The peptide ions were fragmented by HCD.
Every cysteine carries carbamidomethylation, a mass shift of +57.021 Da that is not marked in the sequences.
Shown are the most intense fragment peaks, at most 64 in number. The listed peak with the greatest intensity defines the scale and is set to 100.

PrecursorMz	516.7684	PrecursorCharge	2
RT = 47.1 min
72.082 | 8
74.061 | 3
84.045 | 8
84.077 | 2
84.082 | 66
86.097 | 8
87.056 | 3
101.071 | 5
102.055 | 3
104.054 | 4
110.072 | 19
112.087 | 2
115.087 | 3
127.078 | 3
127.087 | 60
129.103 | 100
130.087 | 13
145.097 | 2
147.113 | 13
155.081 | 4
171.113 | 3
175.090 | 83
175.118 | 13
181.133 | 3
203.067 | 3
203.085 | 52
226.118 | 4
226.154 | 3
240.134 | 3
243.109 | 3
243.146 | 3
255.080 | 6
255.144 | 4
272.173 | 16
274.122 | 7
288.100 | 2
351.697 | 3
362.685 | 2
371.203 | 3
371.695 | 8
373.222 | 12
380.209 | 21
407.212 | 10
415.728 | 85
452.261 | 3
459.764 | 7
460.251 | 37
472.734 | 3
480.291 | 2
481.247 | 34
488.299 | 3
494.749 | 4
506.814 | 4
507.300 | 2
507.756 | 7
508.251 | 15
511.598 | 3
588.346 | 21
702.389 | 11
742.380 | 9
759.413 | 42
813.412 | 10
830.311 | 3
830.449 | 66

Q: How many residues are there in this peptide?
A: Residues: 10.

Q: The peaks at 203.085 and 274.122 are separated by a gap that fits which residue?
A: The two peaks differ by 71.037; this matches alanine (A), residue mass 71.037.

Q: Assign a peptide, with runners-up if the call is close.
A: AMAGNKSTPR (almost certain)

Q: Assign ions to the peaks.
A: 74.061 = imm(T) | 84.082 = imm(K-NH3) | 87.056 = imm(N) | 104.054 = imm(M) | 112.087 = imm(R-NH3) | 175.090 = a2 | 175.118 = y1 | 203.085 = b2 | 243.109 = internal AGN | 243.146 = internal NK | 255.144 = y2-NH3 | 272.173 = y2 | 274.122 = b3 | 351.697 = y6++ | 371.203 = y7-H2O++ | 371.695 = y7-NH3++ | 373.222 = y3 | 380.209 = y7++ | 407.212 = y8-NH3++ | 415.728 = y8++ | 460.251 = y4 | 472.734 = y9-NH3++ | 481.247 = y9++ | 507.756 = parent-H2O++ | 508.251 = parent-NH3++ | 588.346 = y5 | 702.389 = y6 | 742.380 = y7-NH3 | 759.413 = y7 | 830.449 = y8

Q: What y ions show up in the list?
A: y1, y2, y3, y4, y5, y6, y7, y8 and y9.

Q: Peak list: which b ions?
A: b2 and b3.

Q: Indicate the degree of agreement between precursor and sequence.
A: Theory gives m/z 516.7664; the error is then +3.9 ppm.

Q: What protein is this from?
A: Nucleoprotein TPR (TPR, P12270), residues 1685 to 1694.